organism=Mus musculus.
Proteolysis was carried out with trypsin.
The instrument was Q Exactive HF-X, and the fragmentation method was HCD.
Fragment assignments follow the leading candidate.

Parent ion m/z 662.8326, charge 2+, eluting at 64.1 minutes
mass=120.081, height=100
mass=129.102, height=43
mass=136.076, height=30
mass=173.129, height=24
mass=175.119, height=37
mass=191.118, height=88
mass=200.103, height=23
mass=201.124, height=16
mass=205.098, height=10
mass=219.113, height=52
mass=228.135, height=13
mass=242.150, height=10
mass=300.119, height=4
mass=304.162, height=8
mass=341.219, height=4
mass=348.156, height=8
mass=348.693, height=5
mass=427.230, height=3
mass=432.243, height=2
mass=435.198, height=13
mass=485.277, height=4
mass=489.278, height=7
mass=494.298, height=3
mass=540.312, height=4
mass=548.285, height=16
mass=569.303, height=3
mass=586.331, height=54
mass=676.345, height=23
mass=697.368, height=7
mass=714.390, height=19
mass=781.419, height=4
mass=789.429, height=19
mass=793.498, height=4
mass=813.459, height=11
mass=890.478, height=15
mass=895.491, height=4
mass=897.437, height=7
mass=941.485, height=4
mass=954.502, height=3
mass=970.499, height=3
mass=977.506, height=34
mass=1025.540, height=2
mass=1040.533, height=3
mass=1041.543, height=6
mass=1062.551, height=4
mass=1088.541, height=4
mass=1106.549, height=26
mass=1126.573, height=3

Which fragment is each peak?
175.12 -> y1, 304.16 -> y2, 435.20 -> y3, 548.29 -> y4, 676.35 -> y5, 789.43 -> y6, 977.51 -> y8, 1106.55 -> y9, 219.11 -> b2, 348.16 -> b3, 1088.54 -> y9-18, 191.12 -> a2, 242.15 -> internal-LQ, 120.08 -> imm. F

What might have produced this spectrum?
AFESTLQLMER
Confidence: 0.99